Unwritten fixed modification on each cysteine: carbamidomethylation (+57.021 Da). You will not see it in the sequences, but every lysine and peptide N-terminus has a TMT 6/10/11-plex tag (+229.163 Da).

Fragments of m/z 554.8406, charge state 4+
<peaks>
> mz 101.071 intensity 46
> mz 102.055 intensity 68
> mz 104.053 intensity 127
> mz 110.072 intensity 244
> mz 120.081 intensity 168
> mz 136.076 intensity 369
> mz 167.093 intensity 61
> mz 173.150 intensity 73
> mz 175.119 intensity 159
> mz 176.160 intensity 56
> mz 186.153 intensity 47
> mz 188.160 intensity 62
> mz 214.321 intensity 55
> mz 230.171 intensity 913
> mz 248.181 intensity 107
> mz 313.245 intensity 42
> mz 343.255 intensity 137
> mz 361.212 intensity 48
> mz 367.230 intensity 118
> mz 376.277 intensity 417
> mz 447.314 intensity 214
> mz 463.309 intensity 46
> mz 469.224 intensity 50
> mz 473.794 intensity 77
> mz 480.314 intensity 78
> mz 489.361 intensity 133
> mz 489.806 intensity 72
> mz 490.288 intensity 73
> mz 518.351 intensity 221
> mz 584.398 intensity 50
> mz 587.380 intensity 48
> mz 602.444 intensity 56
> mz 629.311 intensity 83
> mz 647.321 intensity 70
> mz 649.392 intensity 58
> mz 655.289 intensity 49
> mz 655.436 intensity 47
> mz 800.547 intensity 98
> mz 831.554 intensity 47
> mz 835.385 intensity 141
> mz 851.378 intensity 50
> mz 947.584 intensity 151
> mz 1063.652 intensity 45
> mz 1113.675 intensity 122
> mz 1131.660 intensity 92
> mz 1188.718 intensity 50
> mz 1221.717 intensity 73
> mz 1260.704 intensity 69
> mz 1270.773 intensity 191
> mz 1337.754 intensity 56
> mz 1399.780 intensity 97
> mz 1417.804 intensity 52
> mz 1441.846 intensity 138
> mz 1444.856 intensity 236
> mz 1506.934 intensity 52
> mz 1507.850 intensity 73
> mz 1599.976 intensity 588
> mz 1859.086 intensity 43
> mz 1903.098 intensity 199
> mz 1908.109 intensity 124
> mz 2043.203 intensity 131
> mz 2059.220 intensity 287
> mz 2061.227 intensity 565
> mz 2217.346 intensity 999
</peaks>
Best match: MLKDGQERPTILK (prob. 99%)
Mods: only the fixed ones
Monoisotopic mass: 2215.3331 Da
Precursor error: +0.1 ppm
Share of listed intensity explained: 26%
Bond coverage: 9 of 12
Source protein: Organic cation/carnitine transporter 2 (SLC22A5, O76082)
Residues: 541-553
Organism: Homo sapiens
Residues whose order the peaks leave open: L2-K3, G5-Q6, P9-T10
Peak identities: 101.071 is immonium Q; 102.055 is immonium E; 104.053 is immonium M; 230.171 is cleaved tag; 361.212 is b(1); 376.277 is y(1); 473.794 is b(4)++; 489.361 is y(2); 602.444 is y(3); 800.547 is y(5); 831.554 is b(3); 1131.660 is b(6); 1260.704 is b(7); 1270.773 is y(9); 1399.780 is b(8)-NH3

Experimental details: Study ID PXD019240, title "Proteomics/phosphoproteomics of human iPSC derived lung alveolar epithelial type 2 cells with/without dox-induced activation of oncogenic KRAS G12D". The specimen is from Homo sapiens. Experimental condition: strain: iPSC line with NKX2-1 GFP and SFTPC tdTomato reporters; material: iPSC-derived alveolar epithelial type 2 cells; genotype: doxycycline-inducible KRAS G12D in AAVS1; extract: whole proteome; tmt mix: doxycycline vs vehicle. Protease: trypsin. What were the spectra measured on? Q Exactive HF-X. Peaks come from MaxQuant's processed lists, in which most multiply charged fragments are given as 1+.